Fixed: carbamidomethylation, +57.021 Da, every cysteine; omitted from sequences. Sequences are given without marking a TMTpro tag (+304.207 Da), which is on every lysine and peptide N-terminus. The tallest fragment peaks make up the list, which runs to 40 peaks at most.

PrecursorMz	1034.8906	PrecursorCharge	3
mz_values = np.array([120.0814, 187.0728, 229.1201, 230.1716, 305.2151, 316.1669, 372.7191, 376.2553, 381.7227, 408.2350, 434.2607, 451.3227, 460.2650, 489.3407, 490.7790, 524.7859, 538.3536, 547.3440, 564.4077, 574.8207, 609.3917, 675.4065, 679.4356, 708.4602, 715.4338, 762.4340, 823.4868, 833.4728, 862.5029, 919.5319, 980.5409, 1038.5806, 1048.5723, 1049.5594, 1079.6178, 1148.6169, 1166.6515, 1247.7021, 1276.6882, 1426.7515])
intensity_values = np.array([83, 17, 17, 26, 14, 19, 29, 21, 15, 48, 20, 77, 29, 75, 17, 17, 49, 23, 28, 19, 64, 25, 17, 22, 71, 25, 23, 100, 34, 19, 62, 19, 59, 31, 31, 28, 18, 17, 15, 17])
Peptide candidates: {"ALPEFGEVEISSLPDGTTFEDIK": "99%"}
Explained intensity: 41%
Protein: Transcription factor RFX3 (Rfx3, P48381)
Taxon: Mus musculus
Fragment ions: imm F 120.0814; whole tag 305.2151; b1 376.2553; y1 451.3227; b2 489.3407; y2 564.4077; y3 679.4356; b4 715.4338; b5 862.5029; b6 919.5319; y6-H2O 1038.5806; b7 1048.5723; b9 1276.6882; y10 1426.7515

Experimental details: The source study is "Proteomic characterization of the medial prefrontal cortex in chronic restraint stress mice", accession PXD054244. Organism of origin: Mus musculus. Recorded for this sample: material: medial prefrontal cortex. Protease for the digest: trypsin. Spectrometer: Orbitrap Fusion Lumos.